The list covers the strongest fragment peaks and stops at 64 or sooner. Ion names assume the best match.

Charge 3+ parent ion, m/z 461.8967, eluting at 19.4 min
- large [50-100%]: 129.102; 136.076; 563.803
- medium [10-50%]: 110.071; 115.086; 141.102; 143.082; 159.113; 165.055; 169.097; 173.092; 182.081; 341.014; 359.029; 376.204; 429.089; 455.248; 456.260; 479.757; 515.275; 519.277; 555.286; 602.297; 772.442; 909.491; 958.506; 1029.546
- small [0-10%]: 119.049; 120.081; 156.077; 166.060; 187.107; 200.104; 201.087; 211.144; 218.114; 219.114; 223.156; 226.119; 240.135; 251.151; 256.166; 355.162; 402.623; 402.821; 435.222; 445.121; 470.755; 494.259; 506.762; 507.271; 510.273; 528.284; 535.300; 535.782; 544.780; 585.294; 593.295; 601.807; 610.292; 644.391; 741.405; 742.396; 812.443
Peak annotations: y1 182.081, b8^2 494.259, b9^2 544.780, b10^2 601.807, b2-H2O 240.135, b6-H2O 741.405, b6-NH3 742.396, b9-H2O^2 535.782, b10-NH3^2 593.295, Y immonium 136.076
First choice: KEMKKNPMTNY - 90%
PTMs: none
Monoisotopic mass: 1382.6686 Da
Mass error: -0.3 ppm
Backbone bonds with an ion: 3 of 10
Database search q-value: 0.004
Residues whose order the peaks leave open: K1-M8
Likely co-fragmented peptide: AAIPAGEQARAKQA (3+), giving b2 143.082, y2 218.114, b3 256.166, y7 772.442, y9 958.506, y10 1029.546

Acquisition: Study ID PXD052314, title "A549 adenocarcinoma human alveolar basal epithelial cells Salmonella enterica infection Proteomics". The study's record names Escherichia coli and Homo sapiens. Recorded for this sample: strain: A549; material: cells. Peptides analyzed as is, no protease digest. Acquisition details: instrument Orbitrap Exploris 480, fragmentation HCD.